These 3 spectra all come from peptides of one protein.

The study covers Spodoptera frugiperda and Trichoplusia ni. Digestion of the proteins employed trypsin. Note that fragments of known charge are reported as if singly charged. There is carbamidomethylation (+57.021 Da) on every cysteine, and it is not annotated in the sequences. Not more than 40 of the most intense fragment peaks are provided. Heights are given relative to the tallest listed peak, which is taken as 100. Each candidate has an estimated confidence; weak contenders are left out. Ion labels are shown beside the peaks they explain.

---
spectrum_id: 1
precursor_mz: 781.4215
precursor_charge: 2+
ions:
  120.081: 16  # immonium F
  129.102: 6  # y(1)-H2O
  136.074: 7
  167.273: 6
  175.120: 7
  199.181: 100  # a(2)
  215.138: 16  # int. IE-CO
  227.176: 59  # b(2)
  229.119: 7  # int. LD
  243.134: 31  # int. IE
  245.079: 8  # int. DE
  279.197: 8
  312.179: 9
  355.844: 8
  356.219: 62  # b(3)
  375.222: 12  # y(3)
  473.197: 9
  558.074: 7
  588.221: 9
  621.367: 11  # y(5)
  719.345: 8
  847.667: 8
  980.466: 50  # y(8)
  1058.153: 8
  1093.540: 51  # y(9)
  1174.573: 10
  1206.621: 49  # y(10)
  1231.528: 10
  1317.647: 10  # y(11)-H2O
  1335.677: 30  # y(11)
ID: IIELLDEDFVVEK
Certainty: 99%

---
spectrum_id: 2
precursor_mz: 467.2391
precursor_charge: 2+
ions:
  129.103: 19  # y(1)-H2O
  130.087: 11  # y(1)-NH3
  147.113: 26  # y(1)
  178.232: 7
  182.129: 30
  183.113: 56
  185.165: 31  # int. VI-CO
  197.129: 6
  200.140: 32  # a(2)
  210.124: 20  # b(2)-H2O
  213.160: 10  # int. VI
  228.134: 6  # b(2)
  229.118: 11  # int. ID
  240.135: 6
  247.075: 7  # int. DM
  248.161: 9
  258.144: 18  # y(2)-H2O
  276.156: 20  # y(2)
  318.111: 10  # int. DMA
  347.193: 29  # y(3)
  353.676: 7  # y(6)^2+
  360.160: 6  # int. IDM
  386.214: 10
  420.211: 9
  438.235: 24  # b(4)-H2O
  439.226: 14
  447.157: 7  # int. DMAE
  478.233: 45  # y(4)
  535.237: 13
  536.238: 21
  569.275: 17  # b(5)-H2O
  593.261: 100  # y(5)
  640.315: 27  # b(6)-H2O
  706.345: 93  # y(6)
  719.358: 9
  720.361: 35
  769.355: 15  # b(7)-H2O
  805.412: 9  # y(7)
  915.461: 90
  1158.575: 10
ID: QVIDMAEK
Certainty: 99%

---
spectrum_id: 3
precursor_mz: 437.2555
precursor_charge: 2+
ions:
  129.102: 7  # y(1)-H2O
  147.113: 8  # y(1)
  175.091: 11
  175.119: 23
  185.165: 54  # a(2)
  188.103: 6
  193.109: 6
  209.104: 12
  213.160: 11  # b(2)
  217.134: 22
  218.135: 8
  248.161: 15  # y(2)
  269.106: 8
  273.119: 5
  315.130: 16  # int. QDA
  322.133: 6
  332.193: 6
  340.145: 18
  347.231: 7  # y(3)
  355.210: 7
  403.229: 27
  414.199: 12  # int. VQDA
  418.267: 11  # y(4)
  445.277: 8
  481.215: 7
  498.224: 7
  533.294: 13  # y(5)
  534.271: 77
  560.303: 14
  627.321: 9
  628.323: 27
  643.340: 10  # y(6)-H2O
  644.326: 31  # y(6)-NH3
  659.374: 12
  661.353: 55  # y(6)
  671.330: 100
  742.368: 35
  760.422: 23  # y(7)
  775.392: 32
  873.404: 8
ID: LVQDAVTK
Certainty: 99%

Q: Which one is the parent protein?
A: Uncharacterized protein LOC113503217 isoform X1 (LOC113503217, A0A7E5WJJ8, Trichoplusia ni).

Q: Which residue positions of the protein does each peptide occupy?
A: LVQDAVTK (20-27), QVIDMAEK (671-678), IIELLDEDFVVEK (885-897).

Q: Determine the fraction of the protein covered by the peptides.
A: Covered: 29 of 1178 residues = 2%.